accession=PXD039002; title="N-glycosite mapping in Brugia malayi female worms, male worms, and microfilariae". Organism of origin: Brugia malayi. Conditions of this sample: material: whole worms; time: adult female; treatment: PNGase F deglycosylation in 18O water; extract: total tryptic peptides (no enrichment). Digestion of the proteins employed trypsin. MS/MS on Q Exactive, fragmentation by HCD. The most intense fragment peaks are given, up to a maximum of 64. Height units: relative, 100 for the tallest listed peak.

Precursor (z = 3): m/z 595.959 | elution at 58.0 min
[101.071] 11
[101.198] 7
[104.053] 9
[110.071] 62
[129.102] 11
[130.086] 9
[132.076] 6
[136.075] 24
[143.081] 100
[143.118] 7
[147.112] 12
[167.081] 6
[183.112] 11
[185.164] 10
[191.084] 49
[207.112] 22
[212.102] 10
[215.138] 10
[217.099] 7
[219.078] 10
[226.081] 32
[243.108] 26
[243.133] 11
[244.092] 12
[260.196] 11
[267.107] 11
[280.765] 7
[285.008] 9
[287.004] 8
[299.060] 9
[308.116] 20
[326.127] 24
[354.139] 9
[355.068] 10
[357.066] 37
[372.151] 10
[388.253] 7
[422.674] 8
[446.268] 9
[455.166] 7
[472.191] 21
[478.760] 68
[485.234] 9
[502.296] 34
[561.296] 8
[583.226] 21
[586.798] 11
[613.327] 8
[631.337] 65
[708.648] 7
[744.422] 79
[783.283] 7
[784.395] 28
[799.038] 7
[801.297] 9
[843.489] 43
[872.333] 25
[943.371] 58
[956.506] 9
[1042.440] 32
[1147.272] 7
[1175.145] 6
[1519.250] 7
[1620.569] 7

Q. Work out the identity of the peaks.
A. 147.112 -> y(1) +K, 260.196 -> y(2) +L, 388.253 -> y(3) +Q, 502.296 -> y(4) +N, 631.337 -> y(5) +E, 744.422 -> y(6) +I, 843.489 -> y(7) +V, 784.395 -> y(14)++, 219.078 -> b(2) +SM, 801.297 -> b(7), 872.333 -> b(8) +A, 943.371 -> b(9) +A, 472.191 -> b(9)++, 1042.440 -> b(10) +V, 129.102 -> y(1)-H2O, 130.086 -> y(1)-NH3, 613.327 -> y(5)-H2O, 783.283 -> b(7)-H2O, 191.084 -> a(2), 143.081 -> int AA, 215.138 -> int IE-CO, 226.081 -> int EN-H2O, 243.108 -> int NQ, 243.133 -> int IE, 244.092 -> int EN, 267.107 -> int HE, 326.127 -> int GMH, 354.139 -> int ENQ-H2O, 372.151 -> int ENQ, 455.166 -> int GMHE, 485.234 -> int IENQ, 101.071 -> immonium Q, 104.053 -> immonium M, 110.071 -> immonium H

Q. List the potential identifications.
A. {"SMGMHEQAAVIENQLK": "99%"}

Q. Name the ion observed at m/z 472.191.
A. At m/z 472.191 the ion is b(9)++, which denotes the first 9 residues (SMGMHEQAA), charge 2+.